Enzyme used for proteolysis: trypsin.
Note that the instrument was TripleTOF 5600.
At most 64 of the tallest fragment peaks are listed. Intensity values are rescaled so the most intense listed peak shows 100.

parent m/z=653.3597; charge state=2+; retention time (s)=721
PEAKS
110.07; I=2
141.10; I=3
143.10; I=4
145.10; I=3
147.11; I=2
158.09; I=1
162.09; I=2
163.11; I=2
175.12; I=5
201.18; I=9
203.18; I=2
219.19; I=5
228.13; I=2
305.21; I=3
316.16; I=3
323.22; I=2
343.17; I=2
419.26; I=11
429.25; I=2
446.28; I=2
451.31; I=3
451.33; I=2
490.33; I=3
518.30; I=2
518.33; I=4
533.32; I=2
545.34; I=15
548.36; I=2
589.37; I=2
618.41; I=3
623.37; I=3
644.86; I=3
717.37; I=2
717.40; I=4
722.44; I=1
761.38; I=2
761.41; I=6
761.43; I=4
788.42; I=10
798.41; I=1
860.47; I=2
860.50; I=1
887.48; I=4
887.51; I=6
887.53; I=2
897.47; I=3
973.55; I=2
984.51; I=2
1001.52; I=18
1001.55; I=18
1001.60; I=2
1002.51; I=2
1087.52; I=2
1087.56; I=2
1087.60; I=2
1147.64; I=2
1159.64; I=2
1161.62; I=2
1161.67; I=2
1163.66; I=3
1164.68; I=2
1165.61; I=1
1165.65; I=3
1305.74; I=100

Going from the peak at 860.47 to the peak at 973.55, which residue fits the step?
Subtraction gives 113.08, which matches the residue mass of leucine or isoleucine (L/I) (113.08).

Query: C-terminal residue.
R (arginine).

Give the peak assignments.
- 1305.74: p
- 545.34: y5
- 419.26: b1
- 788.42: y8
- 761.41: b5
- 175.12: y1
- 717.40: y7
- 518.33: b2
- 887.48: y9
- 644.86: p-NH3(2+)
- 490.33: a2
- 305.21: whole tag
- 316.16: y3-NH3
- 589.37: b3
- 860.47: b6
- 228.13: internal VAG
- 429.25: y4-NH3
- 446.28: y4
- 973.55: b7
- 343.17: internal VAGD
- 158.09: y1-NH3

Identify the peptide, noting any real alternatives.
[iTRAQ8plex]-NVAGDVIGTR
Est. probability: 99%
Lower-ranked matches: -